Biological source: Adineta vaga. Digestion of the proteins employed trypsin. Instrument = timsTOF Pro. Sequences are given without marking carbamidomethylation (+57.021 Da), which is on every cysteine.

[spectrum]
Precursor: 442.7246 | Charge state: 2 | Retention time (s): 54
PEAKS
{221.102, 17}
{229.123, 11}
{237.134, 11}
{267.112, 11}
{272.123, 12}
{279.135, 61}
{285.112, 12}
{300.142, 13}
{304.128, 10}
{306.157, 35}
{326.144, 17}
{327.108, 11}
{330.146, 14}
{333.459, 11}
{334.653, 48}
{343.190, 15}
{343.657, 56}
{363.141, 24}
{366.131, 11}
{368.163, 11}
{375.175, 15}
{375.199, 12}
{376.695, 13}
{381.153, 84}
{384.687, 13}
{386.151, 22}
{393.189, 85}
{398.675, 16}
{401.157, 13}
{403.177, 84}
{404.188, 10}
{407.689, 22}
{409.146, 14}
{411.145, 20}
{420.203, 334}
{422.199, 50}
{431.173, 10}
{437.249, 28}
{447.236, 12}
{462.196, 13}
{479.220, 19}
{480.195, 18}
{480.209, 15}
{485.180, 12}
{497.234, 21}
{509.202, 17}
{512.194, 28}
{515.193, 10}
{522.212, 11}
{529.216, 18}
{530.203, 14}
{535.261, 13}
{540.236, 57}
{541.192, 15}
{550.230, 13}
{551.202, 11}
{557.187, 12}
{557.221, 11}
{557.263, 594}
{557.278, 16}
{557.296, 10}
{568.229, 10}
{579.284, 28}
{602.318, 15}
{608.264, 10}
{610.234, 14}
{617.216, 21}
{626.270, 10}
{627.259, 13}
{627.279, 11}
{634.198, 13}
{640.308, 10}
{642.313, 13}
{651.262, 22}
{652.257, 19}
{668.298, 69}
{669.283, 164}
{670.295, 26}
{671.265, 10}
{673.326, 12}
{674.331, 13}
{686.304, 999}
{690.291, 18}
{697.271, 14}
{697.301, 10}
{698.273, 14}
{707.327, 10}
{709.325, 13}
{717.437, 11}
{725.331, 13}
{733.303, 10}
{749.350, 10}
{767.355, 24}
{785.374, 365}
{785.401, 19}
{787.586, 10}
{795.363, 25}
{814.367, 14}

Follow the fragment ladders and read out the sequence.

Precursor m/z 442.7246, charge 2+, neutral mass 883.435 Da.

y ladder, starting at 19.018 for water plus a proton, read from the C-terminus:
y2 306.157: +287.139 = a gap that may be M + R, or T + W (this step gives no order)
y3 420.203: +114.046 = N
y4 557.263: +137.060 = H
y5 686.304: +129.041 = E
y6 785.374: +99.070 = V
Step from the final y ion to the whole peptide (MH+): 99.07 = V

From these steps alone: VVEHN<287.139>.

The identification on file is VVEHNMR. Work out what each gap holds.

Gap 287.139 -> MR (287.142)
Peptide mass: 883.433 Da (calculated).

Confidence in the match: high
Labelled peaks: 686.304 -> y5; 557.263 -> y4; 785.374 -> y6; 420.203 -> y3; 669.283 -> y5-NH3; 393.189 -> y6(2+); 381.153 -> int(EHN); 403.177 -> y3-NH3; 668.298 -> y5-H2O; 279.135 -> y4(2+); 540.236 -> y4-NH3; 343.657 -> y5(2+); 334.653 -> y5-H2O(2+); 306.157 -> y2; 579.284 -> b5; 512.194 -> int(EHNM); 363.141 -> int(EHN-H2O); 447.236 -> b4-H2O; 267.112 -> int(EH)